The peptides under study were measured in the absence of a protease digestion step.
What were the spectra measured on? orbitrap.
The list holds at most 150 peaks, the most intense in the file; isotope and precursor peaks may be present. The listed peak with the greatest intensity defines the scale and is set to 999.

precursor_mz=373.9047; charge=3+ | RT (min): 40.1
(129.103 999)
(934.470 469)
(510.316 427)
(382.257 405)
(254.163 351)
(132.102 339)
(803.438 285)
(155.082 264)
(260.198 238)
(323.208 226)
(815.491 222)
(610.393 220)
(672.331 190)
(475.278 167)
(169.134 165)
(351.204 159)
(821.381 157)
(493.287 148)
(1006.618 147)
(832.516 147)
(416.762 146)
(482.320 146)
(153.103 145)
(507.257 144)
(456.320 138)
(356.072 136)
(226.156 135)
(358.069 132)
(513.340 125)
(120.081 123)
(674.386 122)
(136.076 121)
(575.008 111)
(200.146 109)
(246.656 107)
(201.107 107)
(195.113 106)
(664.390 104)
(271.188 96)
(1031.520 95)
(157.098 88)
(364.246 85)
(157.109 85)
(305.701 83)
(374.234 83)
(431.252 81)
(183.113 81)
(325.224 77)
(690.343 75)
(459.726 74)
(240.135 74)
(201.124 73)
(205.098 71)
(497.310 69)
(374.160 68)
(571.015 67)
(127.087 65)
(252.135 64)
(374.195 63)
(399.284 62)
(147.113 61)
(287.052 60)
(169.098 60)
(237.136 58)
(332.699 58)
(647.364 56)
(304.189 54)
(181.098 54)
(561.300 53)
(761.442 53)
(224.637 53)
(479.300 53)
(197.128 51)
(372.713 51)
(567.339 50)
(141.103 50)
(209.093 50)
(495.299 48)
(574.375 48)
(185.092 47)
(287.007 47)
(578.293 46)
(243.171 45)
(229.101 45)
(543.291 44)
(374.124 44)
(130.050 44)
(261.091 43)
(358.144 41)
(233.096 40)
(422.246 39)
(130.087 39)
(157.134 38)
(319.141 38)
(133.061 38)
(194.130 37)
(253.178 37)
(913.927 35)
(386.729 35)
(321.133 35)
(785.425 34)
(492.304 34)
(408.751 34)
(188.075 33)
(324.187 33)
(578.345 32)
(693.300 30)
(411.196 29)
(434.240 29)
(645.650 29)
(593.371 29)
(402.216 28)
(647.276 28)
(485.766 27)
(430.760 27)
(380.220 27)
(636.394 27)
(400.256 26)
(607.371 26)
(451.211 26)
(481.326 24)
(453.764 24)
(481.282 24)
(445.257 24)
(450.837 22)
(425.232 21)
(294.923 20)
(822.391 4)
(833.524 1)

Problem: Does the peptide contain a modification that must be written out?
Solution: None to report.

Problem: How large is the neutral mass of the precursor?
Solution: 1118.692 Da, obtained as 3 × (m/z − 1.00728).

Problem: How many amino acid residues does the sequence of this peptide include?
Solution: It has 10 residues.

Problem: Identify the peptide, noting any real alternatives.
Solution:
1. RPKQPGPVKL	near certain, 99%

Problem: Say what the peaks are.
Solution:
| m/z | ion |
|---|---|
| 132.102 | y1 |
| 237.136 | b2-NH3 |
| 243.171 | y2-NH3 |
| 246.656 | b4-H2O^2 |
| 252.135 | int. PGP |
| 254.163 | b2 |
| 260.198 | y2 |
| 304.189 | b5^2 |
| 305.701 | y6^2 |
| 324.187 | b6-NH3^2 |
| 325.224 | int. PVK |
| 332.699 | b6^2 |
| 351.204 | int. PGPV |
| 364.246 | b3-H2O |
| 382.257 | b3 |
| 422.246 | b8-NH3^2 |
| 430.760 | b8^2 |
| 456.320 | y4 |
| 479.300 | int. PGPVK |
| 482.320 | a4 |
| 492.304 | b4-H2O |
| 493.287 | b4-NH3 |
| 510.316 | b4 |
| 513.340 | y5 |
| 593.371 | y6-NH3 |
| 607.371 | b5 |
| 610.393 | y6 |
| 636.394 | a6 |
| 647.364 | b6-NH3 |
| 664.390 | b6 |
| 761.442 | b7 |